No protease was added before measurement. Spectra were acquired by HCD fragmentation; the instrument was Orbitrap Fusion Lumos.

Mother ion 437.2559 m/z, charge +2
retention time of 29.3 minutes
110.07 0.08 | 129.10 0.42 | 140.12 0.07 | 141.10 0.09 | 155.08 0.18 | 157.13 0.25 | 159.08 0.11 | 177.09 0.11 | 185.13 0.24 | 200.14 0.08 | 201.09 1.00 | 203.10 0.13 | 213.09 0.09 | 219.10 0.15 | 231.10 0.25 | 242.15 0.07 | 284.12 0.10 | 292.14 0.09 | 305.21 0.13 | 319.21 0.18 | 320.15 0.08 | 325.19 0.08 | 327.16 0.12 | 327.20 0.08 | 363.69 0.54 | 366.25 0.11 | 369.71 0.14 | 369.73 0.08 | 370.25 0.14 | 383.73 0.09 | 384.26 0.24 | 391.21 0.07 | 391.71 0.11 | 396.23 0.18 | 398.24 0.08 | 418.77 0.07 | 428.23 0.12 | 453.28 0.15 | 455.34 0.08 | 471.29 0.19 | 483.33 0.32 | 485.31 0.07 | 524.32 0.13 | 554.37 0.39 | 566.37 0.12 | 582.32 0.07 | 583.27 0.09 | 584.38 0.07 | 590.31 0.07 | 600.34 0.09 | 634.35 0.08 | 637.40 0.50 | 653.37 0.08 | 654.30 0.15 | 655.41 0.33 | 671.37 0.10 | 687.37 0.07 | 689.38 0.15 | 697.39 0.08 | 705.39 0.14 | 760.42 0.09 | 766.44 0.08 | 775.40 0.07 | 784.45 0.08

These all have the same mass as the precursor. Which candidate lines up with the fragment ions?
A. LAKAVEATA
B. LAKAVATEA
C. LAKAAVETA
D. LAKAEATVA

Which one? B, LAKAVATEA. Matched b and y ions by option: 6 for A, 10 for B, 7 for C and 5 for D.

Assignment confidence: high, 99%
Peaks accounted for:
a(2) 157.13
b(2) 185.13
internal AK 200.14
y(2)-H2O 201.09
internal TE-CO 203.10
internal TE-H2O 213.09
y(2) 219.10
internal TE 231.10
internal AVA 242.15
b(7)-H2O(2+) 319.21
y(3) 320.15
b(4)-H2O 366.25
internal AKAV 370.25
b(8)-H2O(2+) 383.73
b(4) 384.26
a(5) 455.34
b(5) 483.33
b(6) 554.37
b(7)-H2O 637.40
b(7) 655.41
y(7)-H2O 671.37
y(7) 689.38
y(8) 760.42
b(8)-H2O 766.44
b(8) 784.45